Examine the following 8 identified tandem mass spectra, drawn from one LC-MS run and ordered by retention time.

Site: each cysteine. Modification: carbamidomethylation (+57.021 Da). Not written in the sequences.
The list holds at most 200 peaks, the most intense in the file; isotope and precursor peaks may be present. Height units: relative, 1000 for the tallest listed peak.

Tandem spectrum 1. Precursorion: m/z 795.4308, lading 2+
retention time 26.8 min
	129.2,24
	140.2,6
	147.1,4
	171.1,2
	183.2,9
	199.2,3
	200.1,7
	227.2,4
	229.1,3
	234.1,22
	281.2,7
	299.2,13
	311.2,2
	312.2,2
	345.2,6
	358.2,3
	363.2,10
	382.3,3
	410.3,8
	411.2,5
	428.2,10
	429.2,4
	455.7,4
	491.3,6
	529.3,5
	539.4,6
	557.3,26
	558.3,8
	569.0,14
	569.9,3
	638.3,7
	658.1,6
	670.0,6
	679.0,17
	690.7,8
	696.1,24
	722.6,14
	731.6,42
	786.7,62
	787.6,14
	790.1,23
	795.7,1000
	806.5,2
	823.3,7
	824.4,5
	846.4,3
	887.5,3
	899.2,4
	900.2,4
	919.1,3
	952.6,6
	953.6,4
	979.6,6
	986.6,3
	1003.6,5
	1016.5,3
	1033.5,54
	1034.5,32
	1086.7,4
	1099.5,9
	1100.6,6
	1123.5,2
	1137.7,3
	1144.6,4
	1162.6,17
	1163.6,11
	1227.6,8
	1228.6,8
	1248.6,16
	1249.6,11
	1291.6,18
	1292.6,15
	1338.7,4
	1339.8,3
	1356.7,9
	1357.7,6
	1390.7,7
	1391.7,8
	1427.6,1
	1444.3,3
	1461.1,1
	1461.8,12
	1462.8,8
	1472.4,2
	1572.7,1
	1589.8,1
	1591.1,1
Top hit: KAVEEPLNAFKESK
ID confidence: near certain, 99%
Chemical formula: C71H116N18O23 | Error: +0.6 ppm
Interpreted peaks: y1-18 = 129.2 | y1 = 147.1 | b2 = 200.1 | y2 = 234.1 | b3-18 = 281.2 | b3 = 299.2 | y3-18 = 345.2 | y3 = 363.2 | b4-18 = 410.3 | b4 = 428.2 | b4 isotope = 429.2 | y4 = 491.3 | a5 = 529.3 | b5-18 = 539.4 | b5 = 557.3 | b5 isotope = 558.3 | y5 = 638.3 | b12^2 = 679.0 | y12^2 = 696.1 | y13^2 = 731.6 | p-18^2 = 786.7 | y7 = 823.3 | b9 = 952.6 | b9 isotope = 953.6 | y9-17 = 1016.5 | y9 = 1033.5 | y9 isotope = 1034.5 | b10 = 1099.5 | b10 isotope = 1100.6 | y10-18 = 1144.6 | y10 = 1162.6 | y10 isotope = 1163.6 | b11 = 1227.6 | y11 = 1291.6 | y11 isotope = 1292.6 | b12-18 = 1338.7 | b12 = 1356.7 | b12 isotope = 1357.7 | y12 = 1390.7 | y13 = 1461.8 | y13 isotope = 1462.8

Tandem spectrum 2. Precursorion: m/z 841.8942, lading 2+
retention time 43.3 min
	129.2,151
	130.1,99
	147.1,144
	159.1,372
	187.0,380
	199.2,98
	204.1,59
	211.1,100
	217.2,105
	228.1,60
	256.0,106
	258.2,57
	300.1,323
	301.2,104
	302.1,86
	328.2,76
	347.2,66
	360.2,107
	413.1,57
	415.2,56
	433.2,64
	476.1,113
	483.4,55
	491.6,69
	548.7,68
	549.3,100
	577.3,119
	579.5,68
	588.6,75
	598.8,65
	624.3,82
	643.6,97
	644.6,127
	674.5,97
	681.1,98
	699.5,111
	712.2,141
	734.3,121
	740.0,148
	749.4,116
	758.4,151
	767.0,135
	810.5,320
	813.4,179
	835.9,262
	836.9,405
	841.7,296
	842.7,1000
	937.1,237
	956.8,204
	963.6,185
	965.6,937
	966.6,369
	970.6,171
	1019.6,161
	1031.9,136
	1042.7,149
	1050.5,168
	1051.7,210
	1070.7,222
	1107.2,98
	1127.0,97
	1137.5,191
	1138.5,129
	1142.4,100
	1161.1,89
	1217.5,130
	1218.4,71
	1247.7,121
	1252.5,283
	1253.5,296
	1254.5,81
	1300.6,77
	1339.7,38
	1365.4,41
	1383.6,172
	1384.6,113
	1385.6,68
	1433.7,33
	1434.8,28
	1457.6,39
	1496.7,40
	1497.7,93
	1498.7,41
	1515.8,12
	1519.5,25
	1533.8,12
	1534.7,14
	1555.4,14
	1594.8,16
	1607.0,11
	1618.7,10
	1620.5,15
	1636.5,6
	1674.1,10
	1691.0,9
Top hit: SVLMDSSTQEEESIK
ID confidence: near certain, 99%
Chemical formula: C68H115N17O30S | Error: +1.3 ppm
Interpreted peaks: y1-18 = 129.2 | y1 = 147.1 | a2 = 159.1 | b2 = 187.0 | b3 = 300.1 | y3 = 347.2 | b4-18 = 413.1 | y4 = 476.1 | y6 = 734.3 | y8 = 963.6 | y9 = 1050.5 | y10 = 1137.5 | y10 isotope = 1138.5 | y11 = 1252.5 | y12-18 = 1365.4 | y12 = 1383.6 | y12 isotope = 1384.6 | y13 = 1496.7 | b14-17 = 1519.5

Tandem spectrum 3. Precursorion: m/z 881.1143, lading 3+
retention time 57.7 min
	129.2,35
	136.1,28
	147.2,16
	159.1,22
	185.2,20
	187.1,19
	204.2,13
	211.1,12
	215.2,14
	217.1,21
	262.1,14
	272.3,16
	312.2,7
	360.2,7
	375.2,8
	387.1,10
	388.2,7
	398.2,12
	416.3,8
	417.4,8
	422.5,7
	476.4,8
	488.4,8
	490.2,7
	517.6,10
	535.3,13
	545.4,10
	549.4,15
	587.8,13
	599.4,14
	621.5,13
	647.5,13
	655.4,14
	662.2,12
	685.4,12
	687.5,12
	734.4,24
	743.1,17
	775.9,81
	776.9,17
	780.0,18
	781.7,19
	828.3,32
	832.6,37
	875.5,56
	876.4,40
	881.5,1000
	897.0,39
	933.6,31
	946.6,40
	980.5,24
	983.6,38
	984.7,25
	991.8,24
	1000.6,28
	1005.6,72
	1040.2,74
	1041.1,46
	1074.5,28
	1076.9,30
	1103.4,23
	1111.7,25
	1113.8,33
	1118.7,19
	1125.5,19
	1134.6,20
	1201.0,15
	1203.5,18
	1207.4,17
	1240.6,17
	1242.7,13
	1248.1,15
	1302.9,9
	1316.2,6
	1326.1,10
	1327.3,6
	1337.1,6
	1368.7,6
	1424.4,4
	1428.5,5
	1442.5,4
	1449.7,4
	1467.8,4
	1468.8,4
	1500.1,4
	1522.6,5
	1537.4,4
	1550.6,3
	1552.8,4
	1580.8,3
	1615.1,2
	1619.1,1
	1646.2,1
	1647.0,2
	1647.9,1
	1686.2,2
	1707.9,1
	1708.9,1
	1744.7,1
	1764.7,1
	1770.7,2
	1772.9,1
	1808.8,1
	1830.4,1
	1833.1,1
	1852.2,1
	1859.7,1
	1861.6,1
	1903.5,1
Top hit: SAGSLFPHHGTFEVIKNTDIDLDK
ID confidence: near certain, 99%
Chemical formula: C118H181N31O38 | Error: +1.0 ppm
Interpreted peaks: y1-18 = 129.2 | y1 = 147.2 | b2 = 159.1 | y2 = 262.1 | y3 = 375.2 | b5-18 = 398.2 | b5 = 416.3 | y4 = 490.2 | y13^3 = 517.6 | a6 = 535.3 | y10^2 = 587.8 | b14^2 = 734.4 | y19^3 = 743.1 | b23^3 = 832.6 | p-18^3 = 875.5 | y8 = 933.6 | y17^2 = 991.8 | y18^2 = 1040.2 | b11-18 = 1074.5 | b20^2 = 1076.9 | y19^2 = 1113.8 | b23^2 = 1248.1 | b13 = 1368.7 | b14-18 = 1449.7 | b14 = 1467.8 | b14 isotope = 1468.8 | a15 = 1552.8 | b15 = 1580.8 | y15 = 1707.9

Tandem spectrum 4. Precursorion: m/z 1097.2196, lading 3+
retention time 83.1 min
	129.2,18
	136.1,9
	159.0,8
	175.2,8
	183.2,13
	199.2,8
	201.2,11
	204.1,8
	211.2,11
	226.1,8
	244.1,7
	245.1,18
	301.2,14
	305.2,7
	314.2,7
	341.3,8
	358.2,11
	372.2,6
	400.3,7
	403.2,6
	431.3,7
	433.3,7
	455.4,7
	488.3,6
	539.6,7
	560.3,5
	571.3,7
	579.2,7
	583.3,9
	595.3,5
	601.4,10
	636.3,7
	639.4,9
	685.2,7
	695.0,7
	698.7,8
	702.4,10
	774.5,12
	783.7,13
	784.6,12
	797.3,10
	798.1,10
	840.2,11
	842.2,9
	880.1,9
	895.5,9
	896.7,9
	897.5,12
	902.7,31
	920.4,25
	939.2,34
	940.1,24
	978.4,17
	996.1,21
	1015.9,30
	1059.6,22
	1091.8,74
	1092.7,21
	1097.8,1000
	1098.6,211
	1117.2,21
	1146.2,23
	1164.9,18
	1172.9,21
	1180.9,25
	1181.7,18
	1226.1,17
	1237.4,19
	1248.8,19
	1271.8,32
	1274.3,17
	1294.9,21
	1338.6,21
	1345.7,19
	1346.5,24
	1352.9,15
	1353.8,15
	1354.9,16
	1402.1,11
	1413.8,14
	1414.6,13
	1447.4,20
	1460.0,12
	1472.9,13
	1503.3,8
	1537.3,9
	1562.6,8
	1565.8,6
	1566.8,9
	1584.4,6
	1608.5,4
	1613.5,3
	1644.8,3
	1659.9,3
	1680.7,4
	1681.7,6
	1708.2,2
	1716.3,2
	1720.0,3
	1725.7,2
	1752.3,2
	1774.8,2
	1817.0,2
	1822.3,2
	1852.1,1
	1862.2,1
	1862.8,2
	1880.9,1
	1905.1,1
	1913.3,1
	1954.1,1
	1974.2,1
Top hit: DEINETDLKQINPTLGSQEDFKDLLQSAK
ID confidence: near certain, 99%
Chemical formula: C141H229N37O53 | Error: +0.3 ppm
Interpreted peaks: y1-18 = 129.2 | b2 = 245.1 | y3 = 305.2 | b3 = 358.2 | y4 = 433.3 | y15^3 = 560.3 | b5 = 601.4 | b6-17 = 685.2 | b6 = 702.4 | y7 = 774.5 | y14^2 = 783.7 | y15^2 = 840.2 | y8 = 902.7 | y17^2 = 939.2 | y26^3 = 978.4 | y27^3 = 1015.9 | y21^2 = 1180.9 | y22^2 = 1237.4 | y23^2 = 1294.9 | y24^2 = 1345.7 | b12 = 1413.8 | b12 isotope = 1414.6 | y14 = 1565.8

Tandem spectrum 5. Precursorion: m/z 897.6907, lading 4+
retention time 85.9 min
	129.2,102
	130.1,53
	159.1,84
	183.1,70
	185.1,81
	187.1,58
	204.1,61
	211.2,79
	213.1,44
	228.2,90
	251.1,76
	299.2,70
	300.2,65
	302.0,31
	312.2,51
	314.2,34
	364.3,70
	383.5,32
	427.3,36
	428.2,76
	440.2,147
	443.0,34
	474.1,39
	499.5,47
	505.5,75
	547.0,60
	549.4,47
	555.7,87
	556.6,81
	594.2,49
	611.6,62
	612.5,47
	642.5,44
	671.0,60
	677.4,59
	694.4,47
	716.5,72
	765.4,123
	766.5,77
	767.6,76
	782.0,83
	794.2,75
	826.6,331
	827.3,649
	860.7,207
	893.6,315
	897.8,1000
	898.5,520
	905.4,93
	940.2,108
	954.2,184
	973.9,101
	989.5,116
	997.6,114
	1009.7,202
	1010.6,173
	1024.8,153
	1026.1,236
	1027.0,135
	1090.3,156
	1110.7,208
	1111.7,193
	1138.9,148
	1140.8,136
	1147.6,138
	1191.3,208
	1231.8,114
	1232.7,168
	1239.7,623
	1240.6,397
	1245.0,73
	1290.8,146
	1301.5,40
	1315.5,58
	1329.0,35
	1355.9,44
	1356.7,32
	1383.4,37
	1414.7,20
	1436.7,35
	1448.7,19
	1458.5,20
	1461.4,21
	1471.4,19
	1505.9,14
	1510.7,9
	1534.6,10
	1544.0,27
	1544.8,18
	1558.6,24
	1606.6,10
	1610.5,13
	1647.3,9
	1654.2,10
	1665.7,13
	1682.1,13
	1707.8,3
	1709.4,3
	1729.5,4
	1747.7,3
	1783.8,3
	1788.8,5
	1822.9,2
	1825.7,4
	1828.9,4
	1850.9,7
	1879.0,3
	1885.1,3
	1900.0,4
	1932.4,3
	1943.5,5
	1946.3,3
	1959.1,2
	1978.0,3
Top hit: KPITPDLLMTPSDQGDVDLDVDFAADRGNWTGK
ID confidence: near certain, 99%
Chemical formula: C156H243N41O54S | Error: +2.4 ppm
Interpreted peaks: immonium W = 159.1 | y2-17 = 187.1 | y2 = 204.1 | b7^2 = 383.5 | b4 or b8^2 = 440.2 | y4-17 = 474.1 | b9^2 = 505.5 | b10^2 = 555.7 | y16^3 = 594.2 | b7 = 765.4 | b7 isotope = 766.5 | y23^3 = 826.6 | y24^3 = 860.7 | p-18^4 = 893.6 | b17^2 = 905.4 | y17^2 = 940.2 | y18^2 = 997.6 | b9 = 1009.7 | y19^2 = 1026.1 | y20^2 = 1090.3 | b10 = 1110.7 | y21-18^2 or y21-17^2 = 1138.9 | y21^2 = 1147.6 | y22^2 = 1191.3 | y23^2 = 1239.7 | y25^2 = 1355.9 | y13 = 1436.7

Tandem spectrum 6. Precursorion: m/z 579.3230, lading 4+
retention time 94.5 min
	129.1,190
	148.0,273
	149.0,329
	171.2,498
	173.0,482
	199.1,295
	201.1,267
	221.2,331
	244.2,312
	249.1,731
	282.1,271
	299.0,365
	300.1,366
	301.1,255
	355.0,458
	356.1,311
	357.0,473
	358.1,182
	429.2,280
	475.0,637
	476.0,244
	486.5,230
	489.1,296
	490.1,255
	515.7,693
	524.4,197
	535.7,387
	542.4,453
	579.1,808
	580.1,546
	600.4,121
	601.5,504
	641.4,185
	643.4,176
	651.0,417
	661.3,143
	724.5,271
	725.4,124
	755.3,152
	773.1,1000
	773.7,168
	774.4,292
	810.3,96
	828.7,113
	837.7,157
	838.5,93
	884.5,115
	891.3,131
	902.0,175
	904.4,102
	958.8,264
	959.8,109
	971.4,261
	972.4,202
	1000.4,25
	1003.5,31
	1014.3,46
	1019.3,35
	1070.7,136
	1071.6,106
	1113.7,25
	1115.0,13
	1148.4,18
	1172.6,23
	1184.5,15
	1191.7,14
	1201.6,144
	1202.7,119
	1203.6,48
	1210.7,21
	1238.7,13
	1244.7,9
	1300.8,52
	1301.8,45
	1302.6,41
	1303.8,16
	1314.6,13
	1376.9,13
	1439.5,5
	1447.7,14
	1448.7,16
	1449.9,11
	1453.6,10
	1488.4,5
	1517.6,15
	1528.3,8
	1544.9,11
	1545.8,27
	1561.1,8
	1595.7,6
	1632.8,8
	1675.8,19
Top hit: VVTVLEEPFVMVSENVLGKPK
ID confidence: near certain, 99%
Chemical formula: C106H176N24O31S | Error: -1.1 ppm
Interpreted peaks: y1-18 = 129.1 | a2 = 171.2 | b2 = 199.1 | y2 = 244.2 | b3-18 = 282.1 | b3 = 300.1 | y4 = 429.2 | y9^2 = 486.5 | y14^3 = 515.7 | y10^2 = 535.7 | y5 = 542.4 | y11^2 = 601.5 | y6 or b6 = 641.4 | y12^2 = 651.0 | y13^2 = 724.5 | y7 = 755.3 | y14^2 = 773.1 | y15^2 or b15^2 = 837.7 | y8 = 884.5 | y16^2 = 902.0 | y17^2 = 958.8 | y9 = 971.4 | y9 isotope = 972.4 | y10 = 1070.7 | y10 isotope = 1071.6 | b10 = 1113.7 | y11 = 1201.6 | y11 isotope = 1202.7 | y12 = 1300.8 | y12 isotope = 1301.8 | y13 = 1447.7 | y13 isotope = 1448.7 | y14 = 1544.9

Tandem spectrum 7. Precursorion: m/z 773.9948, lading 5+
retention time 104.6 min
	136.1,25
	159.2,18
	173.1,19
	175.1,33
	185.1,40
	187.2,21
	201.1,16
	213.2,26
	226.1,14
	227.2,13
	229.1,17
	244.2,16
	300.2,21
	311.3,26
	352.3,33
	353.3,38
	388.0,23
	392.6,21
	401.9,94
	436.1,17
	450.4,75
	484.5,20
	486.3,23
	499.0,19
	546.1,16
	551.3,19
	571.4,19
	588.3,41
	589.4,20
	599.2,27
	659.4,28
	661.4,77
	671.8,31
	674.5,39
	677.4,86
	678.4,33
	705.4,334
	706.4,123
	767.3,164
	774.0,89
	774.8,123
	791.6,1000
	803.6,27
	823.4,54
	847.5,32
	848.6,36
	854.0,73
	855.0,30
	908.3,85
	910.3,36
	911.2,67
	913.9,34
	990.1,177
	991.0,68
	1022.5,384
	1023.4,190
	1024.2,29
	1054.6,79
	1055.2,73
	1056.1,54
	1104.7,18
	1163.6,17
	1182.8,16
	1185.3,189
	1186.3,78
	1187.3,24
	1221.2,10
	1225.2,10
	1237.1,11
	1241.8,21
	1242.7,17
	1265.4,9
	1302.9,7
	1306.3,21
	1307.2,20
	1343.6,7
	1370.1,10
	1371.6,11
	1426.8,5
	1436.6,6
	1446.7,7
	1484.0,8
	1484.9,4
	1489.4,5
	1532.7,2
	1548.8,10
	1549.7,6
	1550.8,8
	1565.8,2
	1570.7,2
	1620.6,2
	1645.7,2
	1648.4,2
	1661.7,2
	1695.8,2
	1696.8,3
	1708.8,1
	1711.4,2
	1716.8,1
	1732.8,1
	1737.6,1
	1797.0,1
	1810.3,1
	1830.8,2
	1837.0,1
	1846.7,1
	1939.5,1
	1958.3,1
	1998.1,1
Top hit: GPRPPTVPPPMQELPDLSHLTEEERNIIMAVMDR
ID confidence: very likely, 90%
Chemical formula: C167H273N47O52S3 | Error: +1.3 ppm
Interpreted peaks: y1 = 175.1 | b3 = 311.3 | b7^2 = 353.3 | b8^2 = 401.9 | b9^2 = 450.4 | b6-18 = 588.3 | b6-18 isotope = 589.4 | y11^2 = 674.5 | a7 or b19-18^3 = 677.4 | b7 = 705.4 | b7 isotope = 706.4 | b22-18^3 = 791.6 | y13^2 = 803.6 | y14^2 = 854.0 | y23^3 = 913.9 | y25^3 = 990.1 | y17^2 or y26^3 = 1022.5 | y27^3 = 1054.6 | y20^2 = 1185.3 | y21^2 = 1241.8 | y22^2 = 1306.3

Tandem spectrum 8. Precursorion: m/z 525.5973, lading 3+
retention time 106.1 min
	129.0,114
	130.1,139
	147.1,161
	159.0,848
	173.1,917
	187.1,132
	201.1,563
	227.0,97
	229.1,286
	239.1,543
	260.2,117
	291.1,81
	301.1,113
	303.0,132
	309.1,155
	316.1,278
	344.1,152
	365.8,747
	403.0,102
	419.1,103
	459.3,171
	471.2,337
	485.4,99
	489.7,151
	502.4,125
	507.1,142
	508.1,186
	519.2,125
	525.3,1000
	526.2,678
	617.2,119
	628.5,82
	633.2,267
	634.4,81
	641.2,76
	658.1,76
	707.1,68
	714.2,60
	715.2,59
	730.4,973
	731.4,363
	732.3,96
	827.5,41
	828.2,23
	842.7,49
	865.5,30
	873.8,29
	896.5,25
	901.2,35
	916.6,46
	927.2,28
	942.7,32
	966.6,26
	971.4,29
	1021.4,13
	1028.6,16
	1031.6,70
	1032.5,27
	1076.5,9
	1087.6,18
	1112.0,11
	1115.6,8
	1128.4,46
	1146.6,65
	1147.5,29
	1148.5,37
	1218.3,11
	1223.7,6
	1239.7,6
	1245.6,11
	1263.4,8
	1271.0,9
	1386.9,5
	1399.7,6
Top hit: SLDLDDWPMELIK
ID confidence: near certain, 99%
Chemical formula: C71H111N15O23S | Error: +0.2 ppm
Interpreted peaks: y1-18 = 129.0 | y1-17 = 130.1 | y1 = 147.1 | immonium W = 159.0 | a2 = 173.1 | y3^2 = 187.1 | b2 = 201.1 | y2 = 260.2 | b3 = 316.1 | y6^2 = 365.8 | y4 = 502.4 | y5 = 633.2 | y5 isotope = 634.4 | b6-18 = 641.2 | b11^2 = 658.1 | y6 = 730.4 | y6 isotope = 731.4 | y7 = 916.6 | y8 = 1031.6 | y8 isotope = 1032.5 | y9-18 = 1128.4 | y9 = 1146.6 | y9 isotope = 1147.5

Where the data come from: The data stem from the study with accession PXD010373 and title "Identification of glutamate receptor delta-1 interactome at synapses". The sample material stems from Mus musculus. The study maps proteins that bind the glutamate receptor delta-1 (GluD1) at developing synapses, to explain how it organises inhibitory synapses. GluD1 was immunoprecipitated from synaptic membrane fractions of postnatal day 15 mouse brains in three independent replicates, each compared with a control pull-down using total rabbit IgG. Experimental condition: strain: Swiss; material: brain synaptic membrane fraction; time: postnatal day 15; extract: immunoprecipitation, on-bead tryptic digest. Digestion was done with trypsin. The instrument in this experiment was Orbitrap Fusion Lumos; ions were fragmented by HCD. Expect fragment mass errors of up to 0.5 m/z.